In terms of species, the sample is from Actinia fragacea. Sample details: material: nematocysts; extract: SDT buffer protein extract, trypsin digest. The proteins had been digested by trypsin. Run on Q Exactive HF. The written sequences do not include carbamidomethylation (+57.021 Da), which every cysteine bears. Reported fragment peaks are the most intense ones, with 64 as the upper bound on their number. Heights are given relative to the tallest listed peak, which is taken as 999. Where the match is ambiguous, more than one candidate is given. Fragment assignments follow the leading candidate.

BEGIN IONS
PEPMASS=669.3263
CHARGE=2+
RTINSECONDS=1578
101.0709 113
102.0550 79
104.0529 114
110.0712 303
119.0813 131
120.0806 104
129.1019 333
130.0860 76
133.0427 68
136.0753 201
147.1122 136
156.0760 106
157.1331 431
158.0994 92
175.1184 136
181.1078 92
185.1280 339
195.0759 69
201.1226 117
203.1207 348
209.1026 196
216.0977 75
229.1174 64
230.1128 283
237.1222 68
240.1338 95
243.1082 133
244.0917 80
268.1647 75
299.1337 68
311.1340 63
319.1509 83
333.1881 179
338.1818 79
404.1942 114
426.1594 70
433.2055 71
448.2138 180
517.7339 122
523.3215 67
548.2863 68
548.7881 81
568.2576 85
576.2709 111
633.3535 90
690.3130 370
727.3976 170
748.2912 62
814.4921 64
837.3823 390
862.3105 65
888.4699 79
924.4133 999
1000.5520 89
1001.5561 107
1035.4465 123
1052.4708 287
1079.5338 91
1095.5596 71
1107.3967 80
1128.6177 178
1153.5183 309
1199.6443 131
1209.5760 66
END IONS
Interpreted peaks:
m/z 175.1184: y1 +R
m/z 333.1881: y3 +AS
m/z 448.2138: y4 +D
m/z 576.2709: y5 +Q
m/z 690.3130: y6 +N
m/z 837.3823: y7 +F
m/z 924.4133: y8 +S
m/z 1052.4708: y9 +Q
m/z 1153.5183: y10 +T
m/z 185.1280: b2 +AL
m/z 1035.4465: y9-NH3
m/z 517.7339: y9-H2O++
m/z 568.2576: y10-H2O++
m/z 268.1647: b3-H2O
m/z 157.1331: a2
m/z 216.0977: internal QS
m/z 230.1128: internal TQ
m/z 243.1082: internal NQ
m/z 244.0917: internal QD
m/z 101.0709: Imm-Q
m/z 120.0806: Imm-F
Likeliest peptide: ALTQSFNQDASR
Est. probability: 0.99
PTMs: none; Elemental formula: C55H88N18O21; Precursor error: +0.7 ppm; Share of listed intensity explained: 51%; Bonds covered: 9 of 11